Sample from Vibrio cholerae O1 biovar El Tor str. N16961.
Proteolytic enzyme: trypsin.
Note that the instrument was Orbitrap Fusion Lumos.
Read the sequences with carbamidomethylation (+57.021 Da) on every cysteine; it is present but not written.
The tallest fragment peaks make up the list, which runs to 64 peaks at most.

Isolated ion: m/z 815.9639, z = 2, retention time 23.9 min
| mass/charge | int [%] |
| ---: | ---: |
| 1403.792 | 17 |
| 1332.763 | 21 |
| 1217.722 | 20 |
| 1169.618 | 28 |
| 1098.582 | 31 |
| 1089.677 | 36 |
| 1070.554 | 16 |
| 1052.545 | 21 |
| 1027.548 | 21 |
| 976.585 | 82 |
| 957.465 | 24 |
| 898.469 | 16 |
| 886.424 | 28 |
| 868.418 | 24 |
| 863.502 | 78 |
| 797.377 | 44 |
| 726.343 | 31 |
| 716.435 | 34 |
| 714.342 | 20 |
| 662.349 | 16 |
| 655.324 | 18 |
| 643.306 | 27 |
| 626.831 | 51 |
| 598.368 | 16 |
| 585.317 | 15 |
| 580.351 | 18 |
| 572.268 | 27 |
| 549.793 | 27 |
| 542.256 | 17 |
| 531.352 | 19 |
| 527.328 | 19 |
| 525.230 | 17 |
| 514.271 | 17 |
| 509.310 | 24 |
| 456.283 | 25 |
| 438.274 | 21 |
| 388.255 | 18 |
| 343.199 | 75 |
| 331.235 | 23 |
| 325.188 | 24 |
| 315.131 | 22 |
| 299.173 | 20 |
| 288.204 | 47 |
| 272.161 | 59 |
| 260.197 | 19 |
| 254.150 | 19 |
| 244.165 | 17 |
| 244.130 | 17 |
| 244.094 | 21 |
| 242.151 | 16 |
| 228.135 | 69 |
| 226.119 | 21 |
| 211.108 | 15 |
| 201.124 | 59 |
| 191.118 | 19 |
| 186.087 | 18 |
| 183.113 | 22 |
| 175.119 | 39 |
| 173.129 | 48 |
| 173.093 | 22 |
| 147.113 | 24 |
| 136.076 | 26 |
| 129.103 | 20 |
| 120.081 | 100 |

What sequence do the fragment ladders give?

A precursor at m/z 815.9639 with charge 2+ means a neutral mass of 1629.913 Da.

For the y series, read from the C-terminus and start from water plus a proton (19.018):
y1 147.113: +128.095 = K
y2 260.197: +113.084 = L/I
y3 331.235: +71.038 = A
y5 531.352: +200.117 = possibly L/I + S, or T + V (order not shown)
y7 716.435: +185.083 = possibly A + N, or G + Q (order not shown)
y8 863.502: +147.067 = F
y9 976.585: +113.083 = L/I
y10 1089.677: +113.092 = L/I
y11 1217.722: +128.045 = Q
y12 1332.763: +115.041 = D
y13 1403.792: +71.029 = A
From the last y ion to the intact peptide (MH+): 227.13 = possibly A + R, or L/I + N, or Q + V (order not shown)

Series: b; read from: N-terminus; start: a proton (1.007):
b2 228.135: +227.128 = possibly A + R, or L/I + N, or Q + V (order not shown)
b3 299.173: +71.038 = A
b5 542.256: +243.083 = possibly D + Q, or E + N, or G + W (order not shown)

That gives <227.128>ADQLLF<185.083><200.117>ALK; these steps do not settle the rest. L = Leu or Ile.

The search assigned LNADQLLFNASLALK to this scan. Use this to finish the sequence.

227.128 = LN (calculated 227.127)
185.083 = NA (calculated 185.080)
200.117 = SL (calculated 200.116)
The peptide's calculated mass is 1629.909 Da.

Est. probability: 99%
Explained peaks:
120.081 immonium F
129.103 y1-H2O
147.113 y1
211.108 b2-NH3
228.135 b2
254.150 internal ASL-H2O
260.197 y2
272.161 internal ASL
299.173 b3
315.131 internal ADQ
331.235 y3
343.199 internal ASLA
525.230 b5-NH3
531.352 y5
542.256 b5
716.435 y7
863.502 y8
898.469 b8-NH3
976.585 y9
1089.677 y10
1217.722 y11
1332.763 y12
1403.792 y13